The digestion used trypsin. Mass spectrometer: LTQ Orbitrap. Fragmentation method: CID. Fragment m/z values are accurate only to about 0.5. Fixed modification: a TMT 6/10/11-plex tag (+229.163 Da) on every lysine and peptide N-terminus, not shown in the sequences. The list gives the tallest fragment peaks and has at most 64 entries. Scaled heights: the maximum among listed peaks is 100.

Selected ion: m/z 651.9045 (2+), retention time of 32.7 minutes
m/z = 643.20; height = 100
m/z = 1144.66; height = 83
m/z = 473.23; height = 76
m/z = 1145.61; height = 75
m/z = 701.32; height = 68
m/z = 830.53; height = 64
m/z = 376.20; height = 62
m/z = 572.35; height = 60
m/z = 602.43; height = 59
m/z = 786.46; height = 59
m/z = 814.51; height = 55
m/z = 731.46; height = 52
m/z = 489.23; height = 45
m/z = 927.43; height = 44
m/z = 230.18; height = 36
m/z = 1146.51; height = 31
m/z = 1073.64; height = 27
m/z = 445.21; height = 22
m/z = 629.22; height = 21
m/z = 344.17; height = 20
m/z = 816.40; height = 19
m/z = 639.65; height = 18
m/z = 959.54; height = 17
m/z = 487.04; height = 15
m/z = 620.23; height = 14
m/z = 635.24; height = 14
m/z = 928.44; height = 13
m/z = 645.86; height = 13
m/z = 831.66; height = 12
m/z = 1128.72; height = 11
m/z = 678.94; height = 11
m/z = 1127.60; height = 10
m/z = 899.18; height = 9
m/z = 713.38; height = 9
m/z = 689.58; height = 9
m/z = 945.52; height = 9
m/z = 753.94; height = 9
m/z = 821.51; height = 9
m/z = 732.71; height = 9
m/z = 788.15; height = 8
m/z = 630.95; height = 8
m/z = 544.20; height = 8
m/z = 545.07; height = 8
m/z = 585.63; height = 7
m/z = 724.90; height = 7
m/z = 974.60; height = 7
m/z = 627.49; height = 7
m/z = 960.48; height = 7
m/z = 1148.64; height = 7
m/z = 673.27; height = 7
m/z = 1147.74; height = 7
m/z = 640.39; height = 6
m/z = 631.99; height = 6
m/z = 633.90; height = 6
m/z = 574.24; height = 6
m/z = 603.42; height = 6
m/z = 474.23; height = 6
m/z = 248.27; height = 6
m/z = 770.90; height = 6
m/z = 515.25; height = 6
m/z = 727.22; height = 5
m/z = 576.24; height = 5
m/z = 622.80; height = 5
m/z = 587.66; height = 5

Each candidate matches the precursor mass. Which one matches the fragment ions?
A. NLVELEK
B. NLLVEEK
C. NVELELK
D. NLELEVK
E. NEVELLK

Which one? E, NEVELLK.

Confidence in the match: 99%
Matched peaks: 344.17 -> b1, 376.20 -> y1, 445.21 -> a2, 473.23 -> b2, 474.23 -> b2 isotope, 489.23 -> y2, 544.20 -> a3, 572.35 -> b3, 602.43 -> y3, 603.42 -> y3 isotope, 643.20 -> prec-H2O++, 673.27 -> a4, 701.32 -> b4, 713.38 -> y4-H2O, 731.46 -> y4, 814.51 -> b5, 830.53 -> y5, 831.66 -> y5 isotope, 927.43 -> b6, 928.44 -> b6 isotope, 959.54 -> y6, 960.48 -> y6 isotope